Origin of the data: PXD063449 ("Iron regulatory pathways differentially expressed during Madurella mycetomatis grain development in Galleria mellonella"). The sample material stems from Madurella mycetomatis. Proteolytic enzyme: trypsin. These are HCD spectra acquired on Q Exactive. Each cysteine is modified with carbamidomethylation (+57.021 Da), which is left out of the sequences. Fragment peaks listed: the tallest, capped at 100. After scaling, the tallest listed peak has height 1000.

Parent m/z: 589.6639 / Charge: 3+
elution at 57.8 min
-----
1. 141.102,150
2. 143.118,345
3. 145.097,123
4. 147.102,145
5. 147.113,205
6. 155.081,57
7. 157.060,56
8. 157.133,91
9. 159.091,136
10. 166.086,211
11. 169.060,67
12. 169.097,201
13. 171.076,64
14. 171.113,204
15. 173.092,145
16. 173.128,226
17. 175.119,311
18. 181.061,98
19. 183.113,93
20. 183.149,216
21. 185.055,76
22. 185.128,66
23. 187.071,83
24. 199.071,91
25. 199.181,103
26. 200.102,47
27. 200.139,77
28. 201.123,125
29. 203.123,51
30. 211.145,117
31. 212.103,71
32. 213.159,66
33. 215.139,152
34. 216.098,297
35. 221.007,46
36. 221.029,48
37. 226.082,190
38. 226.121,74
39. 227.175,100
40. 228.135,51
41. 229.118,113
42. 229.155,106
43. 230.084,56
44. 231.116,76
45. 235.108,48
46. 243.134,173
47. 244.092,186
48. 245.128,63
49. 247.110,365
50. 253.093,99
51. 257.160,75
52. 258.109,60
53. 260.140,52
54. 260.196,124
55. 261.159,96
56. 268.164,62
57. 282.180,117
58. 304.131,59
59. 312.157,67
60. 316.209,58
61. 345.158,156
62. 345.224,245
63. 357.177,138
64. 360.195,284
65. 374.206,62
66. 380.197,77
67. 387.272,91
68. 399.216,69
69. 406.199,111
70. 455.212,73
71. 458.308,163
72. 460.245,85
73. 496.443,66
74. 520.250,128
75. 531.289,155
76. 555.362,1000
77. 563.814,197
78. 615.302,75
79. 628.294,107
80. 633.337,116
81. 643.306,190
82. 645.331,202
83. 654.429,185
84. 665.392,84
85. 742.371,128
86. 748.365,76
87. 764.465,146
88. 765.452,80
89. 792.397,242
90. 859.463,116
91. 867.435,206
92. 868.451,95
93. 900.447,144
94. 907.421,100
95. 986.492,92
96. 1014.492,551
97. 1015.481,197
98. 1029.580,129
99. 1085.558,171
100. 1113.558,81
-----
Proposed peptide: DIREEVTGNVVPALVR
Conf.: 0.99
Not ruled out: none close
Modifications: none
Formula: C76H131N23O25
Calculated monoisotopic mass: 1765.9686 Da
Cleavages seen: 10 of 15
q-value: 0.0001
From protein: Fatty acid synthase subunit beta (MMYC01_208574, A0A175W241)
Taxon: Madurella mycetomatis
Residues the ladder does not order: D1-I2, R3-E5, T7-G8, L14-V15
Ion assignments: {"y1": 175.119, "a2": 201.123, "b2": 229.118, "y2-NH3": 257.160, "int. VPA": 268.164, "int. PAL": 282.180, "y3": 387.272, "y4": 458.308, "y5": 555.362, "b5": 643.306, "y6": 654.429, "b6": 742.371, "b8": 900.447, "a9": 986.492, "b9": 1014.492, "a10": 1085.558, "b10": 1113.558}